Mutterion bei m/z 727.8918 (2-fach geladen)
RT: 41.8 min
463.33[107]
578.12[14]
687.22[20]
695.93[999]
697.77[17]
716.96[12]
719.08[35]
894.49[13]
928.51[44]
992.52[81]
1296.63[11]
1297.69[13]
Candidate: [TMT6plex]-AM[Oxidation]INAMDSK[TMT6plex] (80%) or [TMT6plex]-AMINAM[Oxidation]DSK[TMT6plex] (5%)
Positional isomers that this scan does not fully resolve.
Precursor neutral mass: 1453.769 Da
Fragment annotation for the leading candidate:
463.33  y2
719.08  parent-H2O^2
992.52  b7

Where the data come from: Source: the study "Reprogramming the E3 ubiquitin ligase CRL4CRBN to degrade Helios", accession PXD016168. This sample is of Homo sapiens origin. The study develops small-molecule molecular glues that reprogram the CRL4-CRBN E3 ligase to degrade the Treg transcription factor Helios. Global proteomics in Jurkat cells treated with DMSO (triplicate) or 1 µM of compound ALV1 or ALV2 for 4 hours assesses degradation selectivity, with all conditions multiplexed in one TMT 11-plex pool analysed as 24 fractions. The sample: run type: fraction series; strain: Jurkat; material: cells; health: T-cell acute lymphoblastic leukemia cell line; time: 4 hours; tmt channels: vehicle (DMSO) x3, ALV1 1 µM, ALV2 1 µM; fraction: 9. The proteins were cleaved with trypsin. Fragmentation: CID; instrument: Orbitrap Fusion Lumos. Fragment masses are of low resolution, good to about 0.5 m/z.